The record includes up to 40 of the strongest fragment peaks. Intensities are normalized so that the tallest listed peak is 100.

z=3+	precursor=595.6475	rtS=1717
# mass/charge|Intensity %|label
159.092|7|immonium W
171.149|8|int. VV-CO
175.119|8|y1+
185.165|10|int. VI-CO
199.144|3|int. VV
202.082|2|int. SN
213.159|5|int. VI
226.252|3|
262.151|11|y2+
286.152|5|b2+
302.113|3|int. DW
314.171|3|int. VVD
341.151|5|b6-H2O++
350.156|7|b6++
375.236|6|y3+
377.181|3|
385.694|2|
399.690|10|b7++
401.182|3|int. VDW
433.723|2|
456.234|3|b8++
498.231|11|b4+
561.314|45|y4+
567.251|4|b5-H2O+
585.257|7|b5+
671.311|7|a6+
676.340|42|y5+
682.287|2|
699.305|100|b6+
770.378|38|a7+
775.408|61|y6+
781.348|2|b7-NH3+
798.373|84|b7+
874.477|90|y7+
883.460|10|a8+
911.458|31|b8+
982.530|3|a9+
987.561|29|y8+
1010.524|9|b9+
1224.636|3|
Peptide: REPDSNVIVVDWLSR
How sure: confident, 99%
Formula: C78H125N23O25; Monoisotopic mass: 1783.9217 Da; Error: -0.6 ppm; Explained intensity: 98%; Bond coverage: 12 of 14; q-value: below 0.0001; Protein: Lipoprotein lipase (LPL, P06858); Protein's organism: Homo sapiens

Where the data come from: The specimen is from Homo sapiens. Experimental condition: material: ancient tooth. Protease used: trypsin. What were the spectra measured on? Orbitrap Exploris 480.